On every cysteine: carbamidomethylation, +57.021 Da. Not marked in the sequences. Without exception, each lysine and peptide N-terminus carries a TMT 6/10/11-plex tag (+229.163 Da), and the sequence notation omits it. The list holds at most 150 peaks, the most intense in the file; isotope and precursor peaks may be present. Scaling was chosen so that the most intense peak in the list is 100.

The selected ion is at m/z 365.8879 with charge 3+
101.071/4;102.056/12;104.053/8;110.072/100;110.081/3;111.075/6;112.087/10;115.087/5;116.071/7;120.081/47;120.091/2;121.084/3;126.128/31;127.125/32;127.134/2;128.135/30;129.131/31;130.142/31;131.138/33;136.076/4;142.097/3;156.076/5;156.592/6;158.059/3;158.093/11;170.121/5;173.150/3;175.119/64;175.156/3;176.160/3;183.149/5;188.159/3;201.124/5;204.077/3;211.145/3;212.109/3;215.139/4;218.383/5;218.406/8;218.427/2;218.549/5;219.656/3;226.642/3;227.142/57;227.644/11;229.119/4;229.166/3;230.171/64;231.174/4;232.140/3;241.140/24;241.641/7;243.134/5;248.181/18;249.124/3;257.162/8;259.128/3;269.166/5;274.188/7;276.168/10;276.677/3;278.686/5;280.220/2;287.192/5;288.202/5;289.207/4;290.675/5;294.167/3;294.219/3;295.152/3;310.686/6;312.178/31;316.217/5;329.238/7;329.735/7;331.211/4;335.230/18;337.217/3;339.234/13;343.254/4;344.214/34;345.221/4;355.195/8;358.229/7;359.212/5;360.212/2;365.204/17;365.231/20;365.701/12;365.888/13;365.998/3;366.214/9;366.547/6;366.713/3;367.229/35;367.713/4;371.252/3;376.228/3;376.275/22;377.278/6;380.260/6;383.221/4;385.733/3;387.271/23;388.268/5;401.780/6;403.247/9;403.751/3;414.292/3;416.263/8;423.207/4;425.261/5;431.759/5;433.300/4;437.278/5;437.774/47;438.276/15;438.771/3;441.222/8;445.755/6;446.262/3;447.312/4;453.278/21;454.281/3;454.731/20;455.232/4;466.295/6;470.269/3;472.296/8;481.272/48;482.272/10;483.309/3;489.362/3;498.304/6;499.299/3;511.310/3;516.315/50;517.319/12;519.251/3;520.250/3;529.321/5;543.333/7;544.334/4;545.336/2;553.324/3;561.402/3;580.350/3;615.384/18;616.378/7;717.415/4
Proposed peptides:
  GGHVEIVR - 99%
Formula: C45[13C]4H83N14[15N]O13
Monoisotopic mass: 1094.6399 Da
Mass error: +1.8 ppm
Share of listed intensity explained: 49%
Bond coverage: 7 of 7
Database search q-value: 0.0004
From protein: Kinase D-interacting substrate of 220 kDa (Kidins220, Q9EQG6)
Protein's organism: Rattus norvegicus
Observed mass: 1094.642 Da
Order taken from the database: none
Labelled peaks: E immonium (102.056); H immonium (110.072); H immonium isotope (111.075); R-NH3 immonium (112.087); tag reporter (126.128); tag reporter (127.125); tag reporter (127.134); tag reporter (128.135); tag reporter (129.131); tag reporter (130.142); tag reporter (131.138); y(1)-NH3+ (158.093); y(1)+ (175.119); intact tag (230.171); intact tag isotope (231.174); b(3)++ (241.140); b(3)++ isotope (241.641); y(2)-NH3+ (257.162); y(2)+ (274.188); b(1)+ (287.192); b(4)++ (290.675); a(2)+ (316.217); b(2)+ (344.214); b(2)+ isotope (345.221); b(5)++ (355.195); parent+++ (365.888); y(3)+ (387.271); a(3)+ (453.278); a(3)+ isotope (454.281); b(3)+ (481.272); b(3)+ isotope (482.272); y(4)-H2O+ (498.304); y(4)+ (516.315); y(4)+ isotope (517.319); y(5)+ (615.384)

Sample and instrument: Sample organism: Rattus norvegicus. The sample: material: adenohypophysis; multiplexed conditions: negative control and GnRH (gonadorelin) treated. Peptides were generated by digestion with trypsin. Instrument used: Q Exactive HF. Fragmentation used: HCD.